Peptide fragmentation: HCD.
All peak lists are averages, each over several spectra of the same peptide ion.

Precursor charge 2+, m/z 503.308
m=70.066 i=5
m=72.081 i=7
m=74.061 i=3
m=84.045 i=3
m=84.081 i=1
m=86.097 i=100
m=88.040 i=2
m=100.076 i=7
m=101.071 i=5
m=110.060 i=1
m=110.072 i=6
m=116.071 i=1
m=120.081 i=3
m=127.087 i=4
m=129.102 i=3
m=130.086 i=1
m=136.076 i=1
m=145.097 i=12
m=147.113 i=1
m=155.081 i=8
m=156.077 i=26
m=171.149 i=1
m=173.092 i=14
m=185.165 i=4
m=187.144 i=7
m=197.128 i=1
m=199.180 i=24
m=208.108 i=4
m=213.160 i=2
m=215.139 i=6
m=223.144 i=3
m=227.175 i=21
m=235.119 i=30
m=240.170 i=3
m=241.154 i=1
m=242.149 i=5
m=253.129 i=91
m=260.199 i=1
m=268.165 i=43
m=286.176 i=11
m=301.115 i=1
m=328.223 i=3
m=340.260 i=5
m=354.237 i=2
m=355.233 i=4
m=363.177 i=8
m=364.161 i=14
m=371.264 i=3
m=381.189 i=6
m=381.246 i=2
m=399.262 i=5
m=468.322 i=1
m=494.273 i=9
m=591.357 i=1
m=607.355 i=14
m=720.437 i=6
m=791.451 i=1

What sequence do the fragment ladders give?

Charge 2+ and m/z 503.308 put the neutral mass of the precursor at 1004.601 Da.

y fragments, read from the C-terminus, starting with one water and one proton (19.018):
y1 156.077: +137.059 = H
y2 253.129: +97.052 = P
y3 381.189: +128.060 = Q
y4 494.273: +113.084 = L/I
y5 607.355: +113.082 = L/I
y6 720.437: +113.082 = L/I
From the last y ion up to MH+: 285.17 = a stretch of undetermined residues

Take a proton (1.007) as the start and read the b series from the N-terminus:
b2 173.092: +172.085 = a gap (could be A + T, in either order)
b3 286.176: +113.084 = L/I
b4 399.262: +113.086 = L/I

Together the steps give [172.085]LLLLQPH, with each open stretch written as its mass. Any L could be I.

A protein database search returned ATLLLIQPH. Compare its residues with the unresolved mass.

172.085 = AT (calculated 172.085)
Peptide mass: 1004.602 Da (calculated).

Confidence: almost certain, 99%
Matched peaks:
70.066: immonium P
74.061: immonium T
84.045: immonium Q-NH3
86.097: immonium L/I
101.071: immonium Q
110.072: immonium H
145.097: a2
155.081: b2-H2O
156.077: y1
173.092: b2
187.144: internal TL-CO
197.128: internal TL-H2O
199.180: internal LL-CO
215.139: internal TL
227.175: internal LL
235.119: y2-H2O
242.149: internal IQ
253.129: y2
268.165: b3-H2O
286.176: b3
328.223: internal TLL
340.260: internal LLL
355.233: internal LIQ
363.177: y3-H2O
364.161: y3-NH3
371.264: a4
381.189: y3
381.246: b4-H2O
399.262: b4
468.322: internal LLIQ
494.273: y4
607.355: y5
720.437: y6